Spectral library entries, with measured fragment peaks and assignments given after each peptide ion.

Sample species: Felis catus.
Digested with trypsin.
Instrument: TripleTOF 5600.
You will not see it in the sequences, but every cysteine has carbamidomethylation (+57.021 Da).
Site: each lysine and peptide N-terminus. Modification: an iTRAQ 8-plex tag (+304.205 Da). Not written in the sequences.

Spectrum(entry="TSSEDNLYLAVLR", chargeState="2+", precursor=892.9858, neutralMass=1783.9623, mass=[136.0756, 139.0861, 143.1053, 145.0993, 145.1118, 175.1196, 201.1841, 203.1840, 205.1907, 219.1936, 223.2014, 305.2123, 388.0989, 388.2416, 406.2539, 451.3054, 501.1735, 508.3381, 572.2183, 824.3840, 938.4284, 961.5400, 961.5703, 961.6008, 1051.4944, 1076.6133, 1292.6810, 1379.7094, 1379.7482, 1380.6931, 1395.5945, 1480.7123, 1480.7524, 1480.7910, 1480.8146, 1481.6749, 1481.7365, 1481.8453, 1766.9427, 1784.9628], relInt=[51, 22, 46, 23, 27, 70, 74, 31, 37, 55, 24, 35, 26, 29, 26, 24, 31, 22, 33, 26, 30, 23, 54, 44, 21, 26, 26, 24, 84, 25, 28, 133, 161, 91, 102, 23, 35, 30, 39, 1000], ion=["Y immonium", "", "", "", "", "y1+", "", "", "", "", "", "cleaved tag", "", "", "b1+", "", "", "", "", "b5+", "b6+", "", "y8+", "", "b7+", "y9+", "y11+", "y12+", "", "b10-H2O+", "", "", "b11-NH3+", "", "", "", "", "", "", "prec+"])
Estimated probability: 99%

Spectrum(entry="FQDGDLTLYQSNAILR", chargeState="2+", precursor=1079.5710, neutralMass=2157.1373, mass=[143.1076, 145.0993, 175.1185, 201.1850, 205.1904, 219.1934, 288.2026, 304.1618, 305.2118, 418.2988, 452.2721, 452.2903, 472.3305, 580.3425, 629.3060, 695.3352, 695.3555, 695.3720, 801.4676, 867.3898, 867.4207, 964.4464, 964.4784, 964.4969, 965.4651, 965.5328, 1061.4844, 1071.5596, 1077.5994, 1175.6470, 1196.5549, 1291.7076, 1291.7504, 1462.8425, 1463.7277, 1463.7633, 1463.7991, 2156.9131, 2158.0649, 2158.1506], relInt=[32, 38, 100, 39, 34, 42, 38, 29, 32, 29, 137, 27, 41, 36, 29, 38, 69, 86, 40, 55, 59, 169, 116, 213, 96, 43, 48, 37, 30, 28, 41, 80, 28, 58, 40, 92, 36, 62, 551, 1000], ion=["", "", "y1+", "", "", "", "y2+", "", "", "", "b1+", "", "y4+", "b2+", "", "", "", "b3+", "y7+", "", "b5+", "", "", "", "", "", "", "", "y9+", "", "", "", "y11+", "", "", "", "y13+", "", "", "prec+"])
Estimated probability: 99%

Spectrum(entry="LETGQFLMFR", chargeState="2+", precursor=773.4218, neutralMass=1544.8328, mass=[143.1057, 145.1009, 175.1191, 201.1832, 203.1839, 205.1894, 219.1934, 221.1946, 287.1383, 305.1600, 305.2089, 390.2989, 418.2907, 451.3134, 518.3192, 547.3301, 548.3638, 673.3710, 833.4659, 836.4257, 898.4766, 975.5445, 980.5132, 999.4801, 999.5070, 999.5469, 1128.5009, 1128.5419, 1128.5717, 1241.5685, 1241.6143, 1241.6575, 1242.6440, 1243.6125, 1327.6589, 1397.7048, 1400.7623, 1403.7573, 1527.8180, 1545.8357], relInt=[85, 49, 117, 110, 74, 63, 90, 40, 38, 65, 80, 46, 244, 102, 53, 81, 60, 66, 56, 40, 44, 52, 39, 49, 145, 46, 88, 185, 166, 75, 289, 307, 104, 98, 47, 50, 47, 40, 38, 1000], ion=["", "", "y1+", "", "", "", "", "", "", "y2-NH3+", "", "a1+", "b1+", "", "", "b2+", "", "", "b5+", "", "y7+", "", "", "", "y8+", "", "", "y9+", "", "", "", "", "", "", "", "", "", "", "", "prec+"])
Estimated probability: 99%

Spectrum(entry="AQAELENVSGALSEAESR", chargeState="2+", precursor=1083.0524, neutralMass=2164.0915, mass=[136.0759, 138.0543, 143.0998, 145.1001, 147.1079, 175.1203, 201.1846, 204.0880, 205.1915, 219.1926, 262.1520, 305.2105, 376.2477, 451.3154, 462.2344, 476.3221, 504.2941, 504.3188, 575.3385, 575.3580, 704.3821, 791.3812, 817.4522, 818.4760, 946.5044, 1006.4796, 1006.5173, 1060.5388, 1064.5958, 1065.5518, 1074.5729, 1159.6400, 1203.5861, 1219.5845, 1219.6278, 1220.5703, 1461.6904, 1461.7560, 1697.9281, 2148.0637], relInt=[180, 215, 321, 238, 202, 249, 249, 315, 249, 181, 546, 383, 1000, 226, 372, 214, 237, 549, 327, 283, 543, 254, 250, 172, 248, 294, 395, 329, 214, 225, 305, 282, 170, 202, 375, 180, 180, 350, 329, 395], ion=["", "", "", "", "", "y1+", "", "", "", "", "y2+", "cleaved tag", "b1+", "", "y4+", "a2+", "", "", "b3+", "", "b4+", "y7+", "b5+", "", "b6+", "y10+", "", "b7+", "", "", "", "b8+", "", "y12+", "", "", "y14+", "", "", ""])
Estimated probability: 99%